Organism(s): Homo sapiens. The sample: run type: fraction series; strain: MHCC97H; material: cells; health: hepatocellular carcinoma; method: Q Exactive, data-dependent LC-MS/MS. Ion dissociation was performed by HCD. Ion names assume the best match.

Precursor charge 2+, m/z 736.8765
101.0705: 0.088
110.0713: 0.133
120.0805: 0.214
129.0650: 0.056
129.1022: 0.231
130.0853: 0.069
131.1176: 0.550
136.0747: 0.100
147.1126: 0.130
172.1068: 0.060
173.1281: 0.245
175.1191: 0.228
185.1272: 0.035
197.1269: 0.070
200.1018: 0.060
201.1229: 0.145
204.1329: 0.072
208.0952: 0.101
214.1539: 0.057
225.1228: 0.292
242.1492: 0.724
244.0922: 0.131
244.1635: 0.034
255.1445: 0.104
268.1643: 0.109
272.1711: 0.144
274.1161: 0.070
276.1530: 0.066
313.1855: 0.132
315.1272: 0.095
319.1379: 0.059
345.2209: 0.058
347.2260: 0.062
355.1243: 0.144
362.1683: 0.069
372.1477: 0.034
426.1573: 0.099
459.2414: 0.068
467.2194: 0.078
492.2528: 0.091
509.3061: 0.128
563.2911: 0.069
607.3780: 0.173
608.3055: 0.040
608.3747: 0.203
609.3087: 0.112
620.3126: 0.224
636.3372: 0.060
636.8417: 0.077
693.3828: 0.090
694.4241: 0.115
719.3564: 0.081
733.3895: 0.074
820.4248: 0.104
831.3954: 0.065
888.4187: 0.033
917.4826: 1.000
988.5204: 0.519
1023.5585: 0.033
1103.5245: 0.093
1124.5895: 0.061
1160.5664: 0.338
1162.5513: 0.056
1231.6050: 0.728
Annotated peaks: 175.1191 = y1 +R; 272.1711 = y2 +P; 492.2528 = y4 +GY; 563.2911 = y5 +A; 620.3126 = y6 +G; 733.3895 = y7 +L; 820.4248 = y8 +S; 917.4826 = y9 +P; 459.2414 = y9^2; 988.5204 = y10 +A; 1160.5664 = y12 +GD; 1231.6050 = y13 +A; 242.1492 = b2 +LQ; 313.1855 = b3 +A; 255.1445 = y2-NH3; 225.1228 = b2-NH3; 467.2194 = b5-H2O; 214.1539 = a2; 129.0650 = internal-AG; 172.1068 = internal-QA-CO; 173.1281 = internal-SL-CO; 200.1018 = internal-QA; 201.1229 = internal-SL; 244.0922 = internal-AGD; 315.1272 = internal-AGDA; 372.1477 = internal-QAGD; 101.0705 = Q immonium; 136.0747 = Y immonium
Top candidate: LQAGDAPSLGAGYPR - very strong
Mods: none | Formula: C64H101N19O21 | Calculated mass: 1471.7419 Da | Matched intensity: 61% | Protein: Neuron navigator 3 (NAV3, Q8IVL0) | Residues: 751-765